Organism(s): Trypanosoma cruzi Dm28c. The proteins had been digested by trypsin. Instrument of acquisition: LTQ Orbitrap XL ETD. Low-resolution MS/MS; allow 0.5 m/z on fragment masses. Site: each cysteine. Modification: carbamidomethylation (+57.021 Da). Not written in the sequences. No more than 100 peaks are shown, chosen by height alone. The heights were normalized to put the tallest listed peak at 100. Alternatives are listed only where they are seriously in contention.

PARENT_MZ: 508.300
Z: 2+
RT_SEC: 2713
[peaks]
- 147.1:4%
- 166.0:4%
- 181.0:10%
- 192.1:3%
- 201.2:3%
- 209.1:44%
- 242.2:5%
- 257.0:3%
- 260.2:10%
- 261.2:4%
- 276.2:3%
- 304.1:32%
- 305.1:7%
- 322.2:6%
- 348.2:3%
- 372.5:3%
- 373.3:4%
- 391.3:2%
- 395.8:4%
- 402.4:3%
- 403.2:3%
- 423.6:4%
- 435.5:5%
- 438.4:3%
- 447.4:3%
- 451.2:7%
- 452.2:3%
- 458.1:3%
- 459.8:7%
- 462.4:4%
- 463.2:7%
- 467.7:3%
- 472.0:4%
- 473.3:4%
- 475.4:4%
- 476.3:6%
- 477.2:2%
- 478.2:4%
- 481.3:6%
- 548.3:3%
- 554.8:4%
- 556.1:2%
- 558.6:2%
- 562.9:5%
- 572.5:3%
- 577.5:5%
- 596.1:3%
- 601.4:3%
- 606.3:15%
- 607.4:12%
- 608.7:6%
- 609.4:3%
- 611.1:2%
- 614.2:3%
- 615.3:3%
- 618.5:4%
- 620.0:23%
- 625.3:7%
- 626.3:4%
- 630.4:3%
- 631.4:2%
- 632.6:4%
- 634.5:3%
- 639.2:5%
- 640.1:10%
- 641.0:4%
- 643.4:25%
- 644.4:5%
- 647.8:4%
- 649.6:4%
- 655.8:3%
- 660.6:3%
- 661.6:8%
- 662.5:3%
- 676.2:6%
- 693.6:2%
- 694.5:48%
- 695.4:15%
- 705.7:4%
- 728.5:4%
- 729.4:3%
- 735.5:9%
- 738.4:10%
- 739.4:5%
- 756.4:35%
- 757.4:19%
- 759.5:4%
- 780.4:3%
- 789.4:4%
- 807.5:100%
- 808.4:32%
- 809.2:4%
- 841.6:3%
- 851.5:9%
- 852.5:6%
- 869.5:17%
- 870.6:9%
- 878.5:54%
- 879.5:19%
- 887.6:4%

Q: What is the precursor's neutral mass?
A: 1014.585 Da [(m/z − 1.00728) × 2].

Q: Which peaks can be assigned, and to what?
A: 147.1 [y1], 181.0 [a2], 209.1 [b2], 242.2 [y2-H2O], 260.2 [y2], 304.1 [b3-H2O or y5 2+], 322.2 [b3], 373.3 [y3], 478.2 [b5-H2O], 625.3 [b6-H2O], 643.4 [b6], 644.4 [b6 13C], 694.5 [y6], 695.4 [y6 13C], 738.4 [b7-H2O], 739.4 [b7-H2O 13C], 756.4 [b7], 757.4 [b7 13C], 807.5 [y7], 808.4 [y7 13C], 851.5 [b8-H2O], 869.5 [b8], 870.6 [b8 13C], 878.5 [y8], 879.5 [y8 13C]

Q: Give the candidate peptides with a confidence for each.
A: HALSSFLLK
Confidence in the match: 0.99

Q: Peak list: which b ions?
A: b2, b3, b6, b7 and b8.

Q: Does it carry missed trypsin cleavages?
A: None present.

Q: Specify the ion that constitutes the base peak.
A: Ion: y7. m/z: 807.5. Corresponds to the last 7 residues (LSSFLLK), charge 1+.